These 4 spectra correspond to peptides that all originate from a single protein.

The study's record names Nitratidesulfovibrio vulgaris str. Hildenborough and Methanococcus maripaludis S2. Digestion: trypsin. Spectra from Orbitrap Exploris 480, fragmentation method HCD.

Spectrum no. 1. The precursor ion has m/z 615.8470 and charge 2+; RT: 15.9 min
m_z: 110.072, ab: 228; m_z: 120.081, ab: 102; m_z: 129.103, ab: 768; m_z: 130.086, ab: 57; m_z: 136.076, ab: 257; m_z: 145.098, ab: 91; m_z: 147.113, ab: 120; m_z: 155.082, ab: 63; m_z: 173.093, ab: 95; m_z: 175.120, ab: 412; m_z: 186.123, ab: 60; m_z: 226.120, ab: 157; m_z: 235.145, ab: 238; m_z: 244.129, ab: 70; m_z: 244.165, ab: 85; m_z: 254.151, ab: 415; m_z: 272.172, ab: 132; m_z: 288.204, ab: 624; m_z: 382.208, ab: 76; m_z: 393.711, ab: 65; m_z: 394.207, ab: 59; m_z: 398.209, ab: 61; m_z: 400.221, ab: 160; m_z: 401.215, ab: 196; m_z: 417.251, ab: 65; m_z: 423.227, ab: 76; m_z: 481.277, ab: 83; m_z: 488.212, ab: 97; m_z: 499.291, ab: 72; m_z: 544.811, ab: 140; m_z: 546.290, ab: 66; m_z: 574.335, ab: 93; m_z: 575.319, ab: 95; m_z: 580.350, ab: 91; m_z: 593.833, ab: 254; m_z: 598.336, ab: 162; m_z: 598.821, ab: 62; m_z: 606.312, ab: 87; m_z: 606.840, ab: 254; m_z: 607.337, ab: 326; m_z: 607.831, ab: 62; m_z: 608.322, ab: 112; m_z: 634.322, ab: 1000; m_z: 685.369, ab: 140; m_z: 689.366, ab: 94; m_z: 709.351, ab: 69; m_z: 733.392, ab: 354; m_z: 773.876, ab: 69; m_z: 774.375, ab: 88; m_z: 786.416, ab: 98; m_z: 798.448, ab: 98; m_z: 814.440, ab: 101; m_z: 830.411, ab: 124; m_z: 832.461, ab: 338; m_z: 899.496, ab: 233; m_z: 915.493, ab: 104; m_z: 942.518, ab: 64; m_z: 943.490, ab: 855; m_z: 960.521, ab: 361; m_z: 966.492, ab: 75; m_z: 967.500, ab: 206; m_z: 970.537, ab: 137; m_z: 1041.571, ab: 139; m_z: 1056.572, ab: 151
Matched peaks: 175.120 y1 +R, 288.204 y2 +L, 417.251 y3 +E, 546.290 y4 +E, 173.093 b2 +AT, 244.129 b3 +A, 814.440 b8, 943.490 b9 +E, 1056.572 b10 +L, 400.221 y3-NH3, 685.369 y5-NH3, 798.448 y6-NH3, 899.496 y7-NH3, 970.537 y8-NH3, 1041.571 y9-NH3, 155.082 b2-H2O, 226.120 b3-H2O, 398.209 b5-H2O, 145.098 a2, 915.493 a9, 606.840 parent-H2O 2+, 607.337 parent-NH3 2+
Matches:
1. ATAATIREELR, confident, 99%

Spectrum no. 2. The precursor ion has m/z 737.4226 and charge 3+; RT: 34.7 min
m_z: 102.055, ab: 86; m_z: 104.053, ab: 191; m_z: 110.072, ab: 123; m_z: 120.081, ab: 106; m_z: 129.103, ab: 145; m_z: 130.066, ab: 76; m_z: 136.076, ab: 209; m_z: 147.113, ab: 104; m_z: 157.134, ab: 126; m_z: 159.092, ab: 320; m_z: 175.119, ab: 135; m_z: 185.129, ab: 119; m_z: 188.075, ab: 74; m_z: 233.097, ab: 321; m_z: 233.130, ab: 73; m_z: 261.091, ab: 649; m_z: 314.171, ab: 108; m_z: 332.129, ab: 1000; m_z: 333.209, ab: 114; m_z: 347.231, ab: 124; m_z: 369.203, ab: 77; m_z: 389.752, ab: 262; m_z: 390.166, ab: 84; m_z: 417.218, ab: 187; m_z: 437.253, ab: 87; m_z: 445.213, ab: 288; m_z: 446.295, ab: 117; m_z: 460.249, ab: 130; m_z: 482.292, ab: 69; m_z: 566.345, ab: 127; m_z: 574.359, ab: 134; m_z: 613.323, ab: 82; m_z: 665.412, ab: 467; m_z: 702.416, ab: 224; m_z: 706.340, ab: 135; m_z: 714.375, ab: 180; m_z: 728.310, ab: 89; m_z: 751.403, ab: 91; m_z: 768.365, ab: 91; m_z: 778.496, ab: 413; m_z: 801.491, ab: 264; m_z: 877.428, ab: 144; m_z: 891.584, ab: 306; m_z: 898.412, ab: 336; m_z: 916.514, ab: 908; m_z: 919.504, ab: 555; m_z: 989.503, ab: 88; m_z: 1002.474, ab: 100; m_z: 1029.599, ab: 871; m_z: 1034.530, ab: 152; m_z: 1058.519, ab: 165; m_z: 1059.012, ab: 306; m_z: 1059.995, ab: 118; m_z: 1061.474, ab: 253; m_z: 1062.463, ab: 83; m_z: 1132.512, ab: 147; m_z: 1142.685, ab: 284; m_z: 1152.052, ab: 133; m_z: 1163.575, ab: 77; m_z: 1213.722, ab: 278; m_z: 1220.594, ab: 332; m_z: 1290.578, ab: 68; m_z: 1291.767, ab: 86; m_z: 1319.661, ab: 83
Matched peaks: 175.119 y1 +R, 437.253 y3 +YV, 919.504 y8, 1034.530 y9 +D, 1163.575 y10 +E, 1220.594 y11 +G, 1319.661 y12 +V, 566.345 b6, 665.412 b7 +V, 333.209 b7 2+, 778.496 b8 +I, 389.752 b8 2+, 891.584 b9 +L, 446.295 b9 2+, 102.055 imm(E), 136.076 imm(Y)
Matches:
1. RAPGLAVILVGEDPASQVYVR, confident, 99%

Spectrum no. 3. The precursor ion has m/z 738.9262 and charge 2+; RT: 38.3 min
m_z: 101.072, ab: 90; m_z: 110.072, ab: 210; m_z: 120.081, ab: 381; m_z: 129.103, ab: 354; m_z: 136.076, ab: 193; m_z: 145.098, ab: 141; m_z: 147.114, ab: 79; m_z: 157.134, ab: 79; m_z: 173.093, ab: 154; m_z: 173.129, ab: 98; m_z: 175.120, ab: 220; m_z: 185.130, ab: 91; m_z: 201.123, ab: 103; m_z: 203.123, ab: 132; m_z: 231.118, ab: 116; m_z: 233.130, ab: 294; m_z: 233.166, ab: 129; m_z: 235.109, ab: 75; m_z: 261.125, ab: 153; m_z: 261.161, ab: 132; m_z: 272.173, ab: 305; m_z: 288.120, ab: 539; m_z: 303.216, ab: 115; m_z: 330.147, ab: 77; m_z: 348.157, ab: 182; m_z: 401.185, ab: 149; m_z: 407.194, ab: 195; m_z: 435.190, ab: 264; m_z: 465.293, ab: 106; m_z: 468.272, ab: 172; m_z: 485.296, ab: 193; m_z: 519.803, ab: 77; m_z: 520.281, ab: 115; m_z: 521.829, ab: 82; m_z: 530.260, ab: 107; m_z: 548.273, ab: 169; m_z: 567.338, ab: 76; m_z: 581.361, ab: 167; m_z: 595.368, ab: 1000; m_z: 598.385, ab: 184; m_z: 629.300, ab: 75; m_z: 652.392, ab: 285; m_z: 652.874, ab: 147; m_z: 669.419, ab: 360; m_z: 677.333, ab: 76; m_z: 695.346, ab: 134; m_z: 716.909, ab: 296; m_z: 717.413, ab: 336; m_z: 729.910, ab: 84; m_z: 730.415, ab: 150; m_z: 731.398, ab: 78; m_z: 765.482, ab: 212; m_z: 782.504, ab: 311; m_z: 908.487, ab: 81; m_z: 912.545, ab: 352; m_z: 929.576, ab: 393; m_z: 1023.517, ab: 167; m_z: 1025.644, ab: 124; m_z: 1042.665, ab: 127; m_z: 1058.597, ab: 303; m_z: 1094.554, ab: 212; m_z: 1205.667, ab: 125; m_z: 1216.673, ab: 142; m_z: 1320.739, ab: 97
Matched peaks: 175.120 y1 +R, 272.173 y2 +P, 485.296 y4 +GR, 598.385 y5 +I, 669.419 y6 +A, 782.504 y7 +L, 929.576 y8 +F, 465.293 y8 2+, 1042.665 y9 +L, 521.829 y9 2+, 595.368 y10 2+ +F, 652.874 y11 2+ +D, 173.093 b2 +TA, 288.120 b3 +D, 435.190 b4 +F, 548.273 b5 +L, 695.346 b6 +F, 1205.667 b11, 468.272 y4-NH3, 581.361 y5-NH3, 652.392 y6-NH3, 765.482 y7-NH3, 912.545 y8-NH3, 1025.644 y9-NH3, 530.260 b5-H2O, 677.333 b6-H2O, 145.098 a2, 407.194 a4, 520.281 a5, 729.910 parent-H2O 2+, 730.415 parent-NH3 2+, 157.134 int(LA-CO), 185.130 int(LA), 233.166 int(FL-CO), 261.161 int(FL), 120.081 imm(F)
Matches:
1. TADFLFLAIGRPR, confident, 99%

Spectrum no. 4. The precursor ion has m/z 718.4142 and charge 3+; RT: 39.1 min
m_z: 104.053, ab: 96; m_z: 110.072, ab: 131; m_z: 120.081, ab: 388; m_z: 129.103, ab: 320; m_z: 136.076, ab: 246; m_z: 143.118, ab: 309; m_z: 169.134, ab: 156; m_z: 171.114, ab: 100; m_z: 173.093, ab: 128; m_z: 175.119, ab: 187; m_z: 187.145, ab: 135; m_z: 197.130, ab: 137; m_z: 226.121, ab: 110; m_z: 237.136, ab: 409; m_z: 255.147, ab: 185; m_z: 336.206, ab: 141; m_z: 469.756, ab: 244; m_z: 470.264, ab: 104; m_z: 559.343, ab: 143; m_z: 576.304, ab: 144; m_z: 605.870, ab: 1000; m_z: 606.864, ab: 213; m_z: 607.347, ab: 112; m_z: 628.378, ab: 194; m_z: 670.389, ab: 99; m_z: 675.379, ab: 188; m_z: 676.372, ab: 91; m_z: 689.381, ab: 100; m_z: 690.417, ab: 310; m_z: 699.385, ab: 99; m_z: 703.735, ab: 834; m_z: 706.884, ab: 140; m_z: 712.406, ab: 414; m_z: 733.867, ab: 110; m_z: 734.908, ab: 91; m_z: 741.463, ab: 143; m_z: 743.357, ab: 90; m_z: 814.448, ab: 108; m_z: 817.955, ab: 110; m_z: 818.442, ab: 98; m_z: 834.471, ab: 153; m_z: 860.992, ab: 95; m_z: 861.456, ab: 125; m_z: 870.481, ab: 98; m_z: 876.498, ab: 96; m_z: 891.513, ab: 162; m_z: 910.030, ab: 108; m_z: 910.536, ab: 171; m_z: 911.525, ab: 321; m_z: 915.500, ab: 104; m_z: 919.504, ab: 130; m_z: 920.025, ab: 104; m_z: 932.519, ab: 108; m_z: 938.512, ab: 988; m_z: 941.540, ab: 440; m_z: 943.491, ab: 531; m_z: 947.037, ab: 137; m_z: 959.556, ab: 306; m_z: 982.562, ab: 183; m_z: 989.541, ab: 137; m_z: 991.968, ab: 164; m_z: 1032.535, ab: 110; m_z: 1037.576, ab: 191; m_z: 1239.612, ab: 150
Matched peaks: 175.119 y1 +R, 628.378 y6, 741.463 y7 +I, 941.540 y9 +AE, 605.870 y11 2+ +LR, 670.389 y12 2+ +E, 734.908 y13 2+ +E, 920.025 y16 2+ +TIR, 173.093 b2 +AT, 814.448 b8, 943.491 b9 +E, 706.884 b13 2+, 834.471 b16 2+ +IAA, 255.147 y2-NH3, 860.992 y15-NH3 2+, 911.525 y16-NH3 2+, 947.037 y17-NH3 2+, 982.562 y18-NH3 2+, 226.121 b3-H2O, 932.519 b18-H2O 2+, 712.406 parent-H2O 3+
Matches:
1. ATAATIREELRAEIAALTPR, confident, 99%

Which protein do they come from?
Bifunctional protein FolD (folD, Q72F91, Nitratidesulfovibrio vulgaris).

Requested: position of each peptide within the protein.
ATAATIREELR (8-18), ATAATIREELRAEIAALTPR (8-27), RAPGLAVILVGEDPASQVYVR (30-50), TADFLFLAIGRPR (204-216).

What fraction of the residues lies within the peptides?
That is 54 of 286 residues, so 19%.